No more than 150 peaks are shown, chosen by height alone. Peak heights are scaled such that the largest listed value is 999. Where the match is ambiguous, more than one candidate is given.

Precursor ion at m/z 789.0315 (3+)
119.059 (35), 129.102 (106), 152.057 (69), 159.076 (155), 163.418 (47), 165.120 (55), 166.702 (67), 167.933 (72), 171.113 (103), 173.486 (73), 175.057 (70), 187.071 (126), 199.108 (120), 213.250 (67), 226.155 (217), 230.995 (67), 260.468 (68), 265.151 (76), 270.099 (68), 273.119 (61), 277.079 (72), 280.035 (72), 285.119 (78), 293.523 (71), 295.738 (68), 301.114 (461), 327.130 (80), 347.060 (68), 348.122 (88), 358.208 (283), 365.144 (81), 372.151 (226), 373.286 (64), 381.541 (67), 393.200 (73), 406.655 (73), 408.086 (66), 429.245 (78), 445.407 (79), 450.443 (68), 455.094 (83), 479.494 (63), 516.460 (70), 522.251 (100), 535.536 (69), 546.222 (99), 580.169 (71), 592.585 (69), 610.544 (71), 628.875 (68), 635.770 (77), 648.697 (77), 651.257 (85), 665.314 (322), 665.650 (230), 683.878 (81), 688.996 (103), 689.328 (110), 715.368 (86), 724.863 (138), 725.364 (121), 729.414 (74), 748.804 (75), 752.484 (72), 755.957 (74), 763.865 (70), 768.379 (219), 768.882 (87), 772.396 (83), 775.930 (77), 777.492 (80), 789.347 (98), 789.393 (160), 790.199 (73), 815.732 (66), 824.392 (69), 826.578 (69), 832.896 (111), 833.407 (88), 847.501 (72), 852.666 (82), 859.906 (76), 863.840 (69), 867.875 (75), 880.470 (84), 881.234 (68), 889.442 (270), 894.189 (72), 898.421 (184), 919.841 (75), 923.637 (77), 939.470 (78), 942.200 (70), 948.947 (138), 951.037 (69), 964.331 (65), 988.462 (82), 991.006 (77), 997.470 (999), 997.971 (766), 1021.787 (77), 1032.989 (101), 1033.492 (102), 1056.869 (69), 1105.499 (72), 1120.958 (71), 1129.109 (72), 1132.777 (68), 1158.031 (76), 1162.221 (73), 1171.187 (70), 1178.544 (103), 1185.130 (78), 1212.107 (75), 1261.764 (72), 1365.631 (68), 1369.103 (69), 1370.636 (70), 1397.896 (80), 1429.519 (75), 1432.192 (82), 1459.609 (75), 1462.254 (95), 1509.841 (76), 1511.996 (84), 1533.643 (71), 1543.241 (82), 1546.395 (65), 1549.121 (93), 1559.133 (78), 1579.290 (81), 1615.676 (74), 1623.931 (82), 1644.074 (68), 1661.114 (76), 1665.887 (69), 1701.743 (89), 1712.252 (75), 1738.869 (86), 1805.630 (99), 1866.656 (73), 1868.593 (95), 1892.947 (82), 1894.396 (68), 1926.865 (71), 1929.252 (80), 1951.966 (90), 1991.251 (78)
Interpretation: DANAPTMESPEPVHPSFEAPKN
Reliability: near certain
PTMs: none; Molecular formula: C102H153N27O36S; Precursor mass error: +1.5 ppm; Share of listed intensity explained: 35%; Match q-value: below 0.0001; Precursor neutral mass: 2364.073 Da; Residues the ladder does not order: D1-A2, P10-H14, P15-E18, P20-N22
Ion assignments: 358.208 = y3 | 429.245 = y4 | 889.442 = y8 | 724.863 = y13^2 | 768.379 = y14^2 | 832.896 = y15^2 | 898.421 = y16^2 | 948.947 = y17^2 | 997.470 = y18^2 | 1032.989 = y19^2 | 688.996 = y19^3 | 187.071 = b2 | 301.114 = b3 | 372.151 = b4 | 824.392 = y15-NH3^2 | 988.462 = y18-H2O^2 | 1459.609 = b14-NH3 | 159.076 = a2 | 273.119 = a3 | 348.122 = int MES | 546.222 = int PTMES | 689.328 = y19^3 M+1 | 725.364 = y13^2 M+1 | 768.882 = y14^2 M+1 | 997.971 = y18^2 M+1 | 1033.492 = y19^2 M+1

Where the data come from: Organism: Chlamydomonas reinhardtii. Experimental condition: material: soluble secretome of mating gametes; extract: SDS-PAGE gel slice, tryptic digest. Digestion: trypsin. What were the spectra measured on? Orbitrap Fusion.